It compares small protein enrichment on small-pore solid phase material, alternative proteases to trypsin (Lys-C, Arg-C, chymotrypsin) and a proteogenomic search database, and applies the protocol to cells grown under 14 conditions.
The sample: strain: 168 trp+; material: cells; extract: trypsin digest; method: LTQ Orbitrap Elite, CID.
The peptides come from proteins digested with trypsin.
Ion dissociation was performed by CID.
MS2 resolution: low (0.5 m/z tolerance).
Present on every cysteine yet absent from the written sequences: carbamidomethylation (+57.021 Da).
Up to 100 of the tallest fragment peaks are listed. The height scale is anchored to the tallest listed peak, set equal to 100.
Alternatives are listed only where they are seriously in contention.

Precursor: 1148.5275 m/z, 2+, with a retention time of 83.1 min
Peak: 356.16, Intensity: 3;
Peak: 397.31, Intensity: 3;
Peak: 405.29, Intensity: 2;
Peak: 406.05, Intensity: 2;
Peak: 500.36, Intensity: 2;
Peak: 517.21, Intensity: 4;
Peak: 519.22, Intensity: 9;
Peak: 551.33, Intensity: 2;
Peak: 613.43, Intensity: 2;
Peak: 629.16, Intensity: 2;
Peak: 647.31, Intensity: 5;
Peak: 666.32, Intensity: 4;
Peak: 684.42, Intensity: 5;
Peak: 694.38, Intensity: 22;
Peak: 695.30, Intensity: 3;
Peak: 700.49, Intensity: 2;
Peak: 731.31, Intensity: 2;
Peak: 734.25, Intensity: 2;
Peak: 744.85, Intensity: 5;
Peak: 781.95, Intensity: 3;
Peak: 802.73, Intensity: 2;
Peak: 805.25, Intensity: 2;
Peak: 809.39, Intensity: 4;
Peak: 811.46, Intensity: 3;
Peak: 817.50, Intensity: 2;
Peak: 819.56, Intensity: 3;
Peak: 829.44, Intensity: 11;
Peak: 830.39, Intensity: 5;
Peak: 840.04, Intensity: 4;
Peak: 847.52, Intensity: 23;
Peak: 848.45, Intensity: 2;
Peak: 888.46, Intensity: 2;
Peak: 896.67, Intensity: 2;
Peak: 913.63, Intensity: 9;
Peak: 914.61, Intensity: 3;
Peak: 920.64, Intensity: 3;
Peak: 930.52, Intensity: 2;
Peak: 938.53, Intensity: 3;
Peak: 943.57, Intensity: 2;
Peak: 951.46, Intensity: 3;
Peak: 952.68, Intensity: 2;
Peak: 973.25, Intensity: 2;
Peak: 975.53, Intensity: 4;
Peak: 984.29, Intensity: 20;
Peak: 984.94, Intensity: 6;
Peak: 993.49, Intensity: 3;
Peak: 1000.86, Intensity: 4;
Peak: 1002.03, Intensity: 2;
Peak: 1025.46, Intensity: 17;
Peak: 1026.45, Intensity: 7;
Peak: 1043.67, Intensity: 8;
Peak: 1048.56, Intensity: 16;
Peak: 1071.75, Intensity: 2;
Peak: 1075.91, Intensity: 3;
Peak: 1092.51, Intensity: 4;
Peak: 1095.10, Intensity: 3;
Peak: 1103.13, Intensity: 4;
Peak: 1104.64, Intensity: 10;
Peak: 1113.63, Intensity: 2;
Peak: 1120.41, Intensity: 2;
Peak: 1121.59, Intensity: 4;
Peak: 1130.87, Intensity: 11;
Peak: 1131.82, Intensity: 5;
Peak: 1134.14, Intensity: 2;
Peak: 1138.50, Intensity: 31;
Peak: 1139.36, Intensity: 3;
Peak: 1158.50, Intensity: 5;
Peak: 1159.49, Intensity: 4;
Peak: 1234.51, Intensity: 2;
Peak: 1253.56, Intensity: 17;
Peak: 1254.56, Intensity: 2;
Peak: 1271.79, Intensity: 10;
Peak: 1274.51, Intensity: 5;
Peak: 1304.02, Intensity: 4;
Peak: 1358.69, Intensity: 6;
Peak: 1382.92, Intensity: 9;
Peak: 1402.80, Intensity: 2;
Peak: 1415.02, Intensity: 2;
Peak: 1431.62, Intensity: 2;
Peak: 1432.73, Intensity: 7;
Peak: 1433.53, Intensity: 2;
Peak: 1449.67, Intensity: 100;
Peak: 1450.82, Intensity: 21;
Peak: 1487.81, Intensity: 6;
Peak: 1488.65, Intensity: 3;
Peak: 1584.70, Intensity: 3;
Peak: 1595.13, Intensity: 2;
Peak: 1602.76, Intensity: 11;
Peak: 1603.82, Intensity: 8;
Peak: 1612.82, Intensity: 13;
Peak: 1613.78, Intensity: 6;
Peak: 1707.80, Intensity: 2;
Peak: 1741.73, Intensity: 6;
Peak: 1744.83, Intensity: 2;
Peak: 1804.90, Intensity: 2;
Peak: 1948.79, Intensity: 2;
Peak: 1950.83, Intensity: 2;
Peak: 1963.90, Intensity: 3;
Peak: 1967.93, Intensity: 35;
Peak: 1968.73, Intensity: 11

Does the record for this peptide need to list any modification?
None.

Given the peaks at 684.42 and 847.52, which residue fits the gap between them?
gap=163.10; residue=tyrosine (Y); residue mass=163.06

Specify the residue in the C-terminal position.
K = lysine.

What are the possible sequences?
ISKPEEYPVDLSEDCWSNK (confidence 99%)

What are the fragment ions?
b6-H2O (666.32), b6 (684.42), y5 (694.38), y5 iso1 (695.30), y6 (809.39), a7 (819.56), b7-H2O (829.44), b7 (847.52), b7 iso1 (848.45), y7 (938.53), y16++ (984.29), y8 (1025.46), y8 iso1 (1026.45), b9 (1043.67), y17++ (1048.56), y9-NH3 (1121.59), y9 (1138.50), y9 iso1 (1139.36), b10 (1158.50), b10 iso1 (1159.49), y10 (1253.56), y10 iso1 (1254.56), b11 (1271.79), b12 (1358.69), y12-NH3 (1432.73), y12-NH3 iso1 (1433.53), y12 (1449.67), y12 iso1 (1450.82), b13 (1487.81), b13 iso1 (1488.65), b14 (1602.76), b14 iso1 (1603.82), y13 (1612.82), y13 iso1 (1613.78), y14 (1741.73), b15-H2O (1744.83), b16 (1948.79), y16-NH3 (1950.83), y16 (1967.93), y16 iso1 (1968.73)

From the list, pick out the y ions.
y5, y6, y7, y8, y9, y10, y12, y13, y14, y16 and y17.

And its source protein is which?
Nicotinate phosphoribosyltransferase (pncB, O32090), residues 454 to 472.

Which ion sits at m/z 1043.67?
Assignment for m/z 1043.67: b9, i.e. the first 9 residues (ISKPEEYPV), charge 1+.